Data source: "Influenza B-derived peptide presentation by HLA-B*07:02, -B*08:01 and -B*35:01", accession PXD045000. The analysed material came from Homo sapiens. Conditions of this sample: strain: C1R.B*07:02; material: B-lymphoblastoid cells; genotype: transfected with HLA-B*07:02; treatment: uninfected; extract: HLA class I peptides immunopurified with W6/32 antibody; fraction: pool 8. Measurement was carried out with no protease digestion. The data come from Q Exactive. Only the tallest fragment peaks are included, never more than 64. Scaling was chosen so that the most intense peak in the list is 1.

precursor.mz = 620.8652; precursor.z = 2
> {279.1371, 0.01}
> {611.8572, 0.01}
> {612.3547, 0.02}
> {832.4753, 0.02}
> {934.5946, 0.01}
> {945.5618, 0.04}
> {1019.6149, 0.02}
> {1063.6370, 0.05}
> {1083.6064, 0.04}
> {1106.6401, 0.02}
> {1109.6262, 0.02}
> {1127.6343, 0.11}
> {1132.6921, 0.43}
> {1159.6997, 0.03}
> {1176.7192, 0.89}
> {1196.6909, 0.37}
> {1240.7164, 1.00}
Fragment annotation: 1240.7164 = precursor+, 945.5618 = b(9)-NH3+, 832.4753 = b(8)-NH3+, 1109.6262 = b(10)+, 612.3547 = precursor-NH3++, 611.8572 = precursor-H2O++, 279.1371 = y(2)+
Candidate: TPRRPAGLLM[+15.9949]L (low, 60%)